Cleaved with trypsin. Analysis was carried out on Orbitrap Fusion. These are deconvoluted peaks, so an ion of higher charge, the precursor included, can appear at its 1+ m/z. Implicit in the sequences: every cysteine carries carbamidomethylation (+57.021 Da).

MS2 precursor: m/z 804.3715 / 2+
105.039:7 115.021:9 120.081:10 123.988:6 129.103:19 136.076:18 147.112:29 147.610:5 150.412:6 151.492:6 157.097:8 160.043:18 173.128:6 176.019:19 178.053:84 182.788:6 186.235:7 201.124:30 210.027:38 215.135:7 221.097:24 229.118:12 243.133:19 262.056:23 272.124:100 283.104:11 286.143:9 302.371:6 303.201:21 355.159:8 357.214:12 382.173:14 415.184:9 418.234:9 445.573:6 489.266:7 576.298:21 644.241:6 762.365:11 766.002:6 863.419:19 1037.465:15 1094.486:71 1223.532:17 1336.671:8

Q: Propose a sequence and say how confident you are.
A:
- VGDLEGCTWSAEGVK, 99%

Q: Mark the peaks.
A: 272.124 -> b(3); 1094.486 -> y(10); 147.112 -> y(1); 303.201 -> y(3); 129.103 -> a(2); 1223.532 -> y(11); 1037.465 -> y(9); 415.184 -> internal GDLE; 157.097 -> b(2)